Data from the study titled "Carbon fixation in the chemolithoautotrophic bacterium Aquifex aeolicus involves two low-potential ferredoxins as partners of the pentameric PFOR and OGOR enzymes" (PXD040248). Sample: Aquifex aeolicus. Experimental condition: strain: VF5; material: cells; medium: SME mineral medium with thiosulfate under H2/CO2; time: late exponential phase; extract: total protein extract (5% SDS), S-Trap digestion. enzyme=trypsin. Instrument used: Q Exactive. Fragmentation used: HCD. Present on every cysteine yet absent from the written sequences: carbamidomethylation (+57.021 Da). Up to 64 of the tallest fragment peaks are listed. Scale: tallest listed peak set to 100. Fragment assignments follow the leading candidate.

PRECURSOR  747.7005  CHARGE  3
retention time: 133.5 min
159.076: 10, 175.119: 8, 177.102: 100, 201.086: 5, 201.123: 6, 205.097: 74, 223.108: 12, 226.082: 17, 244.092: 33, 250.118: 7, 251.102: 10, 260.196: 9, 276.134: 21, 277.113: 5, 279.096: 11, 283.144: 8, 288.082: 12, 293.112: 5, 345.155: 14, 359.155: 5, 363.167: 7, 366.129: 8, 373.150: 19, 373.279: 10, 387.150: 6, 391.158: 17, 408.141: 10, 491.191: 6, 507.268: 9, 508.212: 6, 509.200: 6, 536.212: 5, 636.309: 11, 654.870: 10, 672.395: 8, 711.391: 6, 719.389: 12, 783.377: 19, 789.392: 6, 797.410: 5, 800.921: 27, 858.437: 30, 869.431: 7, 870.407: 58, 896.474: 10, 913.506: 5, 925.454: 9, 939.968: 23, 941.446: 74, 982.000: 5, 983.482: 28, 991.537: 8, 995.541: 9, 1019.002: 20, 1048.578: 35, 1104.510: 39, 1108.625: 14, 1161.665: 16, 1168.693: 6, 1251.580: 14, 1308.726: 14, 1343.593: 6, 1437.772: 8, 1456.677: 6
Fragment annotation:
260.196,y2 +IK
373.279,y3 +L
672.395,y6 +PSD
1048.578,y9 +GYR
1161.665,y10 +I
1308.726,y11 +F
654.870,y11^2
1437.772,y12 +E
719.389,y12^2
800.921,y13^2 +Y
858.437,y14^2 +D
939.968,y15^2 +Y
983.482,y16^2 +S
1019.002,y17^2 +A
205.097,b2 +GF
276.134,b3 +A
363.167,b4 +S
345.155,b4-18
177.102,a2
159.076,internal AS
223.108,internal SY-28
251.102,internal SY
279.096,internal YD
293.112,internal YE
366.129,internal SYD
408.141,internal DYE
Best hit: GFASYDYEFIGYRPSDLIK
How sure: 99%
Also possible: none close
Mods: none; Explained intensity: 52%; Cleavages seen: 12 of 18; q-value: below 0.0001; Protein: Elongation factor 4 (lepA, O67618); Location: 469-487; Residues the ladder does not order: G1-F2, G11-R13, P14-D16, I18-K19